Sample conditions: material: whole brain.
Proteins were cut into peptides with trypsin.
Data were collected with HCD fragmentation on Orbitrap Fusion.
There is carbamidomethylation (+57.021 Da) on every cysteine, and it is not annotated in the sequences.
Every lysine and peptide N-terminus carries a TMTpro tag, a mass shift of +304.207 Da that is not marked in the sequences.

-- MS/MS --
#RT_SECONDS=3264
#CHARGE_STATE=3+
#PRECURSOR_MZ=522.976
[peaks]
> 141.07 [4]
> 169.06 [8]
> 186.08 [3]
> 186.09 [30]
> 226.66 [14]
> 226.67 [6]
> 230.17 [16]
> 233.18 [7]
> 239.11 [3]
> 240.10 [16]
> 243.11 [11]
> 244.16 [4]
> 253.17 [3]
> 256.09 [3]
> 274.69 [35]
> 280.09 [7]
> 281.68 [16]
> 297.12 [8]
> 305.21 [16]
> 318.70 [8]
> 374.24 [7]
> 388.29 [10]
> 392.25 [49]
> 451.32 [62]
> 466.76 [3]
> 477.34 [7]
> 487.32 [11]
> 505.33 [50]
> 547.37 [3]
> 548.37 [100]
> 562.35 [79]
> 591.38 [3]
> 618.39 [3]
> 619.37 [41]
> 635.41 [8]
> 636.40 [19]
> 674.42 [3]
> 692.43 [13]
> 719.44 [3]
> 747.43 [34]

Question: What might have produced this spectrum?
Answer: SLGGQQGSPK, probability 99%

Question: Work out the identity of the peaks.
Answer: 186.09 [GQ internal]; 243.11 [GGQ internal]; 274.69 [y2++]; 305.21 [cleaved tag]; 392.25 [b1+]; 451.32 [y1+]; 477.34 [a2+]; 487.32 [b2-H2O+]; 505.33 [b2+]; 548.37 [y2+]; 562.35 [b3+]; 591.38 [a4+]; 619.37 [b4+]; 635.41 [y3+]; 674.42 [y4-H2O+]; 692.43 [y4+]; 719.44 [a5+]; 747.43 [b5+]

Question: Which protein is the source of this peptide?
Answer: IQ motif and SEC7 domain-containing protein 1 (Iqsec1, A0A0G2JUG7), residues 409 to 418.

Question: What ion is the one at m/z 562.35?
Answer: m/z 562.35 represents b3+, namely the first 3 residues (SLG), charge 1+.